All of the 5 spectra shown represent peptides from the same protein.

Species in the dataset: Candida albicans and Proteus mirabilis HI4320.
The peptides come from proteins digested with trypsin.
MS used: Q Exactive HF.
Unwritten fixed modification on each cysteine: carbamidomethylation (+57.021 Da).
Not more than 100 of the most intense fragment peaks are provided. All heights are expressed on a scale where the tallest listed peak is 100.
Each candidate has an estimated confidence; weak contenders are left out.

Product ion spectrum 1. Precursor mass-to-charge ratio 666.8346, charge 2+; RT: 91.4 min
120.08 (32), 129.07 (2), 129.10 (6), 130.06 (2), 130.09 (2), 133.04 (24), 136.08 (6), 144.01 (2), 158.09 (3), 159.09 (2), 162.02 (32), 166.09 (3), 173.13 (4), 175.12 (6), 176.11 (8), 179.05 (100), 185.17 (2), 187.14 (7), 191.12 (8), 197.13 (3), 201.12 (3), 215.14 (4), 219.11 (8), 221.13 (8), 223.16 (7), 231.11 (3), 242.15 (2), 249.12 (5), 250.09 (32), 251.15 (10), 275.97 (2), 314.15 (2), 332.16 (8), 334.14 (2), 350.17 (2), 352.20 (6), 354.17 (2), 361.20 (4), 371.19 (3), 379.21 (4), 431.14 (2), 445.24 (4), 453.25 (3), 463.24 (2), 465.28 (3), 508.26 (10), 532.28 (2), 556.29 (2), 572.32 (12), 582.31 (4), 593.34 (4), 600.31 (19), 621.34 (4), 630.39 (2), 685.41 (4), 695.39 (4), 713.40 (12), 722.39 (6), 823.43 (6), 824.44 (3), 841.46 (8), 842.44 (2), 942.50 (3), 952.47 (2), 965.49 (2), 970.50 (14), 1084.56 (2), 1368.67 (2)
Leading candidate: FTTIHIQELAC, probability 0.99
Ions assigned: [(179.05, "y1+"), (250.09, "y2+"), (249.12, "b2+"), (350.17, "b3+"), (600.31, "b5+"), (713.40, "b6+"), (841.46, "b7+"), (970.50, "b8+"), (965.49, "y8-H2O+"), (231.11, "b2-H2O+"), (332.16, "b3-H2O+"), (445.24, "b4-H2O+"), (582.31, "b5-H2O+"), (695.39, "b6-H2O+"), (221.13, "a2+"), (572.32, "a5+"), (942.50, "a8+"), (187.14, "internal TI-CO"), (197.13, "internal TI-H2O"), (215.14, "internal TI"), (223.16, "internal IH-CO"), (242.15, "internal IQ"), (251.15, "internal IH"), (352.20, "internal TIH"), (371.19, "internal IQE"), (379.21, "internal HIQ"), (453.25, "internal TTIH"), (120.08, "immonium F"), (133.04, "immonium C(cam)")]

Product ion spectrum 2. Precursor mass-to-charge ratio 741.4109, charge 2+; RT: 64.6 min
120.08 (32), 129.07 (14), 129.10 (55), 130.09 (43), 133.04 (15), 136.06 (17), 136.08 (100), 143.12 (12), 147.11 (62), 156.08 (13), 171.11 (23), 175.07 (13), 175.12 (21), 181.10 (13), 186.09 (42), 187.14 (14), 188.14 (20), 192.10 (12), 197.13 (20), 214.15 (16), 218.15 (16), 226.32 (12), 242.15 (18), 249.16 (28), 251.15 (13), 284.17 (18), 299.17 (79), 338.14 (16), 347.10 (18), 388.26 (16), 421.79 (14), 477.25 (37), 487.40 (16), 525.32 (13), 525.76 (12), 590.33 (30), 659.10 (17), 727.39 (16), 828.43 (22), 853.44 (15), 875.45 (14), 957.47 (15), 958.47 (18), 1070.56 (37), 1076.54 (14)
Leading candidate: IGQILETHLGMAAK, probability 0.99
Ions assigned: [(147.11, "y1+"), (218.15, "y2+"), (477.25, "y5+"), (590.33, "y6+"), (727.39, "y7+"), (828.43, "y8+"), (957.47, "y9+"), (1070.56, "y10+"), (171.11, "b2+"), (299.17, "b3+"), (129.10, "y1-H2O+"), (130.09, "y1-NH3+"), (875.45, "b8-NH3+"), (143.12, "a2+"), (958.47, "y9+ 13C")]

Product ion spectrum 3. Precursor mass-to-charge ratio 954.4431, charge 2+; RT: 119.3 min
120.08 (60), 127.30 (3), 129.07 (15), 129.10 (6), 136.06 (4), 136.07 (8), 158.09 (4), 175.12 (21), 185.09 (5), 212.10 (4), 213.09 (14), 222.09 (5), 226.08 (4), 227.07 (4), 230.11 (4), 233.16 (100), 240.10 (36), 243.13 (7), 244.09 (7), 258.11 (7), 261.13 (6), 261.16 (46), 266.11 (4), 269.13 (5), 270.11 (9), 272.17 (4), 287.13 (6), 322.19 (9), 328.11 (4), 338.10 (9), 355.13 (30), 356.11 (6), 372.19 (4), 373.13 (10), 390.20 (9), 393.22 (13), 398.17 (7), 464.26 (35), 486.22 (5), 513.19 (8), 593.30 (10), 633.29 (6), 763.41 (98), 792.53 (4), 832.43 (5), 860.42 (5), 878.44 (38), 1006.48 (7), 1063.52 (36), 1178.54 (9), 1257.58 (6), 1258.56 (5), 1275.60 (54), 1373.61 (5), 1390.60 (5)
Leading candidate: FIEQDPDGQN[Deamidated]GLEAAFR, probability 0.99
Ions assigned: [(175.12, "y1+"), (322.19, "y2+"), (393.22, "y3+"), (464.26, "y4+"), (593.30, "y5+"), (763.41, "y7+"), (878.44, "y8+"), (1006.48, "y9+"), (1063.52, "y10+"), (1178.54, "y11+"), (1275.60, "y12+"), (261.16, "b2+"), (390.20, "b3+"), (633.29, "b5+"), (158.09, "y1-NH3+"), (860.42, "y8-H2O+"), (1257.58, "y12-H2O+"), (1258.56, "y12-NH3+"), (1373.61, "y13-NH3+"), (372.19, "b3-H2O+"), (233.16, "a2+"), (185.09, "internal DP-CO"), (213.09, "internal DP"), (230.11, "internal EQ-CO"), (240.10, "internal EQ-H2O"), (243.13, "internal IE"), (244.09, "internal QD"), (258.11, "internal EQ"), (270.11, "internal PDG"), (328.11, "internal DPD"), (355.13, "internal EQD-H2O"), (373.13, "internal EQD"), (398.17, "internal PDGQ"), (486.22, "internal IEQD"), (513.19, "internal PDGQN[Deamidated]"), (120.08, "immonium F")]

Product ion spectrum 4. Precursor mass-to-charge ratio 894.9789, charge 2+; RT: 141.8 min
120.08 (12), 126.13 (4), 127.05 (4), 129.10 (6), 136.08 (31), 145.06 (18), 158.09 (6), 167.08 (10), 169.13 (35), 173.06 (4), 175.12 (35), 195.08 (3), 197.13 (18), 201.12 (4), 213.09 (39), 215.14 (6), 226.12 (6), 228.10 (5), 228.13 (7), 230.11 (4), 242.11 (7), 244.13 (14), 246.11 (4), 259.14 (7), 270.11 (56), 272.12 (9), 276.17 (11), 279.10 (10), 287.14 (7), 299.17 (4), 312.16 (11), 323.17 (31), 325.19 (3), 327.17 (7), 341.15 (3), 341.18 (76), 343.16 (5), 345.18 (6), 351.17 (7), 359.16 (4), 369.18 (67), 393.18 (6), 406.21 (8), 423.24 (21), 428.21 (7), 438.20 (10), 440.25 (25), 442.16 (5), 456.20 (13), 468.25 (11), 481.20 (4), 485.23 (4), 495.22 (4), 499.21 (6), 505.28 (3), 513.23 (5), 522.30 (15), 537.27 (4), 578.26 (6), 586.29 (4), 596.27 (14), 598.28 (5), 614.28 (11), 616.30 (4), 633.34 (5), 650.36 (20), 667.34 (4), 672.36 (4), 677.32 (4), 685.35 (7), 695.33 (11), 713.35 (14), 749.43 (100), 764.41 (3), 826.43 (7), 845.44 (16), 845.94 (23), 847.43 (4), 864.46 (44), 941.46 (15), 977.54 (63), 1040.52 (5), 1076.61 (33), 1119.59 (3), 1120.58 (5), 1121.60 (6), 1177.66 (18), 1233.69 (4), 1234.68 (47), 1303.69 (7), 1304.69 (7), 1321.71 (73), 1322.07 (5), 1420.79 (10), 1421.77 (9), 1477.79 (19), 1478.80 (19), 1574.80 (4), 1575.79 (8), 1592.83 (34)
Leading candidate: VPN[Deamidated]GVSGTVIDVQVFTR, probability 0.99
Ions assigned: [(175.12, "y1+"), (276.17, "y2+"), (423.24, "y3+"), (522.30, "y4+"), (650.36, "y5+"), (749.43, "y6+"), (864.46, "y7+"), (977.54, "y8+"), (1076.61, "y9+"), (1177.66, "y10+"), (1234.68, "y11+"), (1321.71, "y12+"), (1420.79, "y13+"), (1477.79, "y14+"), (1592.83, "y15+"), (845.44, "y16++"), (197.13, "b2+"), (312.16, "b3+"), (369.18, "b4+"), (468.25, "b5+"), (713.35, "b8+"), (1040.52, "b11+"), (158.09, "y1-NH3+"), (259.14, "y2-NH3+"), (406.21, "y3-NH3+"), (505.28, "y4-NH3+"), (633.34, "y5-NH3+"), (847.43, "y7-NH3+"), (1303.69, "y12-H2O+"), (1304.69, "y12-NH3+"), (1575.79, "y15-NH3+"), (351.17, "b4-H2O+"), (695.33, "b8-H2O+"), (169.13, "a2+"), (341.18, "a4+"), (440.25, "a5+"), (685.35, "a8+"), (127.05, "internal SG-H2O"), (145.06, "internal SG"), (173.06, "internal N[Deamidated]G"), (201.12, "internal TV"), (213.09, "internal PN[Deamidated]"), (226.12, "internal GVS-H2O"), (228.10, "internal SGT-H2O"), (228.13, "internal VQ"), (244.13, "internal GVS"), (246.11, "internal SGT"), (270.11, "internal PN[Deamidated]G"), (272.12, "internal N[Deamidated]GV"), (343.16, "internal DVQ"), (345.18, "internal VSGT"), (359.16, "internal N[Deamidated]GVS"), (513.23, "internal PN[Deamidated]GVSG"), (120.08, "immonium F"), (845.94, "y16++ 13C"), (1478.80, "y14+ 13C")]

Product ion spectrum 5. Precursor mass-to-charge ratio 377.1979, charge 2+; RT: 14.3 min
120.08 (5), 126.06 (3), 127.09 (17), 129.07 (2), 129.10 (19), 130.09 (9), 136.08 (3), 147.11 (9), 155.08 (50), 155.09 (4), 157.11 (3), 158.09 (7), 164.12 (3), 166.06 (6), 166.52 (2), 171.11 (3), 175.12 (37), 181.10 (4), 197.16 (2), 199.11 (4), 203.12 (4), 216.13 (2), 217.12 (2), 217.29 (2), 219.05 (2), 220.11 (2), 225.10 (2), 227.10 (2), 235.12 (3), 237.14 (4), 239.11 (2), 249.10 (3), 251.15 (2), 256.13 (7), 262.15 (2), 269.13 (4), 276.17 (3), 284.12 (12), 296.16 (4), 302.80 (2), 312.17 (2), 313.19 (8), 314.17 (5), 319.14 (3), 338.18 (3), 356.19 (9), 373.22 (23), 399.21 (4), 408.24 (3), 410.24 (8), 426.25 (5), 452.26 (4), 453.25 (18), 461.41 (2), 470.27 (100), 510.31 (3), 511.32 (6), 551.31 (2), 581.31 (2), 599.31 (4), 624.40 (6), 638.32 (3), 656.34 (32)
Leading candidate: PGEPPTR, probability 0.99
Ions assigned: [(175.12, "y1+"), (276.17, "y2+"), (373.22, "y3+"), (470.27, "y4+"), (599.31, "y5+"), (656.34, "y6+"), (155.08, "b2+"), (284.12, "b3+"), (157.11, "y1-H2O+"), (158.09, "y1-NH3+"), (356.19, "y3-NH3+"), (452.26, "y4-H2O+"), (453.25, "y4-NH3+"), (581.31, "y5-H2O+"), (127.09, "a2+"), (256.13, "a3+"), (171.11, "internal PT-CO"), (181.10, "internal PT-H2O"), (199.11, "internal PT"), (227.10, "internal EP"), (296.16, "internal PPT")]

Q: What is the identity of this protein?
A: DNA-directed RNA polymerase subunit beta (rpoB, B4EYU9, Proteus mirabilis).

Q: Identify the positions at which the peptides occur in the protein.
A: FIEQDPDGQNGLEAAFR (38-54), PGEPPTR (372-378), FTTIHIQELAC (828-838), VPNGVSGTVIDVQVFTR (920-936), IGQILETHLGMAAK (1109-1122).

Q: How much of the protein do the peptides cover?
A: Residues covered: 66; residues in the protein: 1342; coverage: 5%.